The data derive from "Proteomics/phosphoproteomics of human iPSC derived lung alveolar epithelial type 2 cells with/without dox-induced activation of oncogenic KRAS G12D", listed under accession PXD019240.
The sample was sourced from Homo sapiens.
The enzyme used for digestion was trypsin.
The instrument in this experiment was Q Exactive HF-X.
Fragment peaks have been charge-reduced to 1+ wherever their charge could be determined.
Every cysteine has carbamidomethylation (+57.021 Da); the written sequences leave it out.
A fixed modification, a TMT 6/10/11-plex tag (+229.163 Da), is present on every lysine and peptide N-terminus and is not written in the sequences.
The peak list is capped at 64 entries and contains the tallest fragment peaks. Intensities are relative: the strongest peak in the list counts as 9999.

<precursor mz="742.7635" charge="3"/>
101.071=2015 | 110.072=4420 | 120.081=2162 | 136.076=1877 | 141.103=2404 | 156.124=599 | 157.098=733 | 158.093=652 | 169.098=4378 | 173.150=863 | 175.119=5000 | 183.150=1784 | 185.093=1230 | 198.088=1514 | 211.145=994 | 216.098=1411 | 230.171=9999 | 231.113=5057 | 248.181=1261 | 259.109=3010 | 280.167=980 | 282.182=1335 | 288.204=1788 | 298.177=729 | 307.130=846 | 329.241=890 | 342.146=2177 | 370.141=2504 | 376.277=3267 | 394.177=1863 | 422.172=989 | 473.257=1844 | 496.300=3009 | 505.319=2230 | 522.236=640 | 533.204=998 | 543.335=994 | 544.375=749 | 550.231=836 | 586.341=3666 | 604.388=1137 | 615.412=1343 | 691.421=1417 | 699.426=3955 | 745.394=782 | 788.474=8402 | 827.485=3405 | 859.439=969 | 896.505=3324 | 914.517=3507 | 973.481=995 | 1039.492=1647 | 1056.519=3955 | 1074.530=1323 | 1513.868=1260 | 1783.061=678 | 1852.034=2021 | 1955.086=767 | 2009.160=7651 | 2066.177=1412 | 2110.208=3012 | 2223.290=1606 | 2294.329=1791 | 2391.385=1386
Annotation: 376.277 = y1 +K; 505.319 = y2 +E; 604.388 = y3 +V; 691.421 = y4 +S; 788.474 = y5 +P; 473.257 = b2 +NE; 586.341 = b3 +I; 699.426 = b4 +I; 827.485 = b5 +Q; 914.517 = b6 +S; 896.505 = b6-H2O; 280.167 = internal-SPI-H2O; 298.177 = internal-SPI; 101.071 = Q immonium; 230.171 = whole tag
Peptide matches:
#1 NEIIQSPISQVPSVEK, probability 99%
Modified residues: only the fixed ones; Molecular formula: C93[13C]8H170N22[15N]2O31; Monoisotopic mass: 2225.2673 Da; Precursor mass error: +0.6 ppm; Intensity explained: 35%; Bond coverage: 10 of 15; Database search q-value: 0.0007; Protein match: Zinc finger FYVE domain-containing protein 16 (ZFYVE16, Q7Z3T8); Taxon: Homo sapiens; Measured neutral mass: 2225.269 Da; Stretches of unproven order: N1-E2, P7-V11